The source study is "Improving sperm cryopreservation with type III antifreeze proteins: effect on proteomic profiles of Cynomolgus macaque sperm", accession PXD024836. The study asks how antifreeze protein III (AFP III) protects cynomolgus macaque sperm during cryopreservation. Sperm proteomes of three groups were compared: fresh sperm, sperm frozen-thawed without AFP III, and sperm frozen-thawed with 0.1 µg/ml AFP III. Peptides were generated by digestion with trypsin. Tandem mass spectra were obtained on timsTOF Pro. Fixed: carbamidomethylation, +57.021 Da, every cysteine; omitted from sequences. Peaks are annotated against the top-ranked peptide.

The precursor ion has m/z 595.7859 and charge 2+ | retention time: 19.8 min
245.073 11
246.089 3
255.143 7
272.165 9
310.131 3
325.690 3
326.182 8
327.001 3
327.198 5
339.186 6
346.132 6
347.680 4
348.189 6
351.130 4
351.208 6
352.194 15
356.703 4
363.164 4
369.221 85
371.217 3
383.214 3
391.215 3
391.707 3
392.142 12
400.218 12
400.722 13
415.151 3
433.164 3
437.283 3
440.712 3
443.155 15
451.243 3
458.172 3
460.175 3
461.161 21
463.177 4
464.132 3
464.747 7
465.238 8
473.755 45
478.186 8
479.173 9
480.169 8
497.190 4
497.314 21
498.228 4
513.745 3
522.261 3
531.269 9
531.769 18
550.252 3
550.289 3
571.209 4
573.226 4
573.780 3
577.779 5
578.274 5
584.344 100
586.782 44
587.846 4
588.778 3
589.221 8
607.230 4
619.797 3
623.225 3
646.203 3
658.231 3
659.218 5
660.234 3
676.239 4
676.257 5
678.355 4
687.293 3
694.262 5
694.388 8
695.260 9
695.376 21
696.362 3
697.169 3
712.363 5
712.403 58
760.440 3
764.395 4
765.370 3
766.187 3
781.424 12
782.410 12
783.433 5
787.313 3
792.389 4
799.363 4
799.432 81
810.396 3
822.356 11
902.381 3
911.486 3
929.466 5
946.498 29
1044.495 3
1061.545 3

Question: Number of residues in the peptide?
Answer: Peptide length = 10 residues.

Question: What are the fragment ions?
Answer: {"y2 +PR": 272.17, "y3 +P": 369.22, "y4 +K": 497.31, "y5 +S": 584.34, "y6 +Q": 712.40, "y6 2+": 356.70, "y7 +S": 799.43, "y7 2+": 400.22, "y8 +F": 946.50, "y8 2+": 473.76, "y9 2+ +D": 531.27, "b2 +ED": 245.07, "b3 +F": 392.14, "b4 +S": 479.17, "b5 +Q": 607.23, "b6 +S": 694.26, "b7 +K": 822.36, "y2-NH3": 255.14, "y3-H2O": 351.21, "y3-NH3": 352.19, "y6-H2O": 694.39, "y6-NH3": 695.38, "y6-NH3 2+": 348.19, "y7-H2O": 781.42, "y7-NH3": 782.41, "y7-H2O 2+": 391.22, "y7-NH3 2+": 391.71, "y8-NH3": 929.47, "y8-H2O 2+": 464.75, "y8-NH3 2+": 465.24, "y9-NH3": 1044.50, "y9-H2O 2+": 522.26, "b4-H2O": 461.16, "b5-H2O": 589.22, "b6-H2O": 676.26, "b8-NH3": 902.38, "p-H2O 2+": 586.78, "int. FSQ": 363.16, "int. DFSQ": 478.19}

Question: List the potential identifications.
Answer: EDFSQSKPPR - 0.99

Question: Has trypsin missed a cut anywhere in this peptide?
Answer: No missed sites.

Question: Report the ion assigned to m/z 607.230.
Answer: mz=607.230; ion=b5; description=the first 5 residues (EDFSQ), charge 1+

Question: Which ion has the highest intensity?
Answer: m/z: 584.344 | Ion: y5 | Description: the last 5 residues (SKPPR), charge 1+